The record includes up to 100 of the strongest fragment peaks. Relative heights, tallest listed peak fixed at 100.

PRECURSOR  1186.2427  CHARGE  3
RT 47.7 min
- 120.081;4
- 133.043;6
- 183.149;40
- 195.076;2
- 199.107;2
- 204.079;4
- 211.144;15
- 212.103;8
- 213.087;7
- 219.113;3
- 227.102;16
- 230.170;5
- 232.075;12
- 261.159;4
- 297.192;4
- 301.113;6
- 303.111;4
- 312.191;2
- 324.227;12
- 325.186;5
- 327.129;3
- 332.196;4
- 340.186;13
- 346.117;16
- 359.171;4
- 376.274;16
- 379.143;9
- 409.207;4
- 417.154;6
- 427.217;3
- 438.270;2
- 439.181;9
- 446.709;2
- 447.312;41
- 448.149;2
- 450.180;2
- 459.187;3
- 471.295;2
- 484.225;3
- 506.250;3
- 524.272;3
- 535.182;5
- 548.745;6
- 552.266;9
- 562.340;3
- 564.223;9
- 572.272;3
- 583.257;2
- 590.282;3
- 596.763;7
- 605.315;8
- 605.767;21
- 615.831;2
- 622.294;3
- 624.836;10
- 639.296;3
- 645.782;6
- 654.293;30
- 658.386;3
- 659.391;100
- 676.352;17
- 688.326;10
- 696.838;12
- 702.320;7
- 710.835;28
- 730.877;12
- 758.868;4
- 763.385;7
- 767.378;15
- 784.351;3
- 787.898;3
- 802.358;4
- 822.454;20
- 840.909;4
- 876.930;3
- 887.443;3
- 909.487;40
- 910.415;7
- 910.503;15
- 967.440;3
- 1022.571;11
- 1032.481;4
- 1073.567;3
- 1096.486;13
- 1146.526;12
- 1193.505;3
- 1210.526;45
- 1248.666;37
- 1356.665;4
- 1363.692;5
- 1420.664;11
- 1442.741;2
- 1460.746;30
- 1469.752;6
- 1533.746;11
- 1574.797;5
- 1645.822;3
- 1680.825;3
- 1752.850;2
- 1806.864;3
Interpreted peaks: y1 +K(tmt) at 376.27 | y2 +A at 447.31 | y3 +D at 562.34 | y4 +P at 659.39 | y5 +Y at 822.45 | y6 +S at 909.49 | y7 +I at 1022.57 | y9 +PE at 1248.67 | y9++ at 624.84 | y10 +D at 1363.69 | y11 +P at 1460.75 | y11++ at 730.88 | y12 +N at 1574.80 | y12++ at 787.90 | y13 +A at 1645.82 | b2 +(tmt)-EM(ox) at 506.25 | b3 +V at 605.32 | b4 +A at 676.35 | b5 +S at 763.39 | b6 +M(ox) at 910.42 | b7 +G at 967.44 | b8 +E at 1096.49 | b9 +N at 1210.53 | b11 +PI at 1420.66 | b12 +I at 1533.75 | b13 +F at 1680.83 | y9-H2O++ at 615.83 | y11-H2O at 1442.74 | b8-CH4SO at 1032.48 | b9-CH4SO at 1146.53 | b9-NH3 at 1193.51 | b11-CH4SO at 1356.67 | b12-CH4SO at 1469.75 | internal PI-CO at 183.15 | internal PE-CO at 199.11 | internal AC(cam)-CO at 204.08 | internal PI at 211.14 | internal NP at 212.10 | internal PD at 213.09 | internal FA at 219.11 | internal PE at 227.10 | internal AC(cam) at 232.08 | internal IF at 261.16 | internal GEN at 301.11 | internal AC(cam)A at 303.11 | internal PII at 324.23 | internal NPI at 325.19 | internal NPD at 327.13 | internal IFA at 332.20 | internal PEI at 340.19 | internal C(cam)AN at 346.12 | internal FAC(cam) at 379.14 | internal AC(cam)AN at 417.15 | internal PEIS at 427.22 | internal NPII at 438.27 | internal PDPE at 439.18 | internal M(ox)GEN at 448.15 | internal FAC(cam)A at 450.18 | internal PIIF at 471.30 | internal PDPEI at 552.27 | internal PEISY at 590.28 | internal PDPEIS at 639.30 | immonium F at 120.08 | immonium C(cam) at 133.04 | cleaved tag at 230.17
First choice: (tmt)-EM(ox)VASM(ox)GENPIIFAC(cam)ANPDPEISYPDAK(tmt)
Assignment confidence: 99%
Not ruled out: none found
Theoretical neutral mass: 3555.6977 Da | Error: +2.4 ppm | Intensity explained: 76% | Backbone bonds with an ion: 23 of 27 | Observed mass: 3555.706 Da | Stretches of unproven order: E1-M2, P10-I11, A14-C15, P20-E21

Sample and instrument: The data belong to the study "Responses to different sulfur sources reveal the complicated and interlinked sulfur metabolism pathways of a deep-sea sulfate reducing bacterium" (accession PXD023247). organism=Oceanidesulfovibrio marinus. Sample conditions: run type: fraction series; strain: CS1; material: cells. Proteolytic enzyme: trypsin. Acquisition: HCD on Q Exactive Plus.